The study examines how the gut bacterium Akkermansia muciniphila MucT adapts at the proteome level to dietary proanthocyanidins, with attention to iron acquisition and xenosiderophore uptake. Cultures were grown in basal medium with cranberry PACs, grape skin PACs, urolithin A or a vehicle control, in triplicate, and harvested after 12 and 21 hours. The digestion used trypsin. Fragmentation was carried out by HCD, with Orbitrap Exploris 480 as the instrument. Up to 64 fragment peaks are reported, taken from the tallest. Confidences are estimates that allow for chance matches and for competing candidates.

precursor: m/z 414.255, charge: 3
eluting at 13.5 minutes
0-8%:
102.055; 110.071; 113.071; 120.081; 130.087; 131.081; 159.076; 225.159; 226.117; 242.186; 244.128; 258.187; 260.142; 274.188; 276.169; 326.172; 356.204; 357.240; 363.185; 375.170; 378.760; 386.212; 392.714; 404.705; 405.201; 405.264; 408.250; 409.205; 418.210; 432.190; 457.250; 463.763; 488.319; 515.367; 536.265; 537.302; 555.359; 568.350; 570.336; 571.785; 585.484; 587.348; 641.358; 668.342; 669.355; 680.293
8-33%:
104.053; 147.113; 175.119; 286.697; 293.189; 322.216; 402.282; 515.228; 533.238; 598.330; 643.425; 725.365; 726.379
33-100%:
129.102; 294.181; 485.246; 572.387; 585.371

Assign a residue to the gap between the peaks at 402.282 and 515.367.
The two peaks differ by 113.085; this matches leucine or isoleucine (L/I), residue mass 113.084.

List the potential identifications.
NALADLQIRVK (90%)

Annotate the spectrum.
129.102 y1-H2O, 130.087 y1-NH3, 147.113 y1, 258.187 y4(2+), 322.216 y5(2+), 378.760 y6(2+), 402.282 y3, 408.250 prec-H2O(3+), 515.367 y4, 643.425 y5, 726.379 b7

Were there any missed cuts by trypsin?
Uncut after R9; total 1.

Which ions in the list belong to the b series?
b7.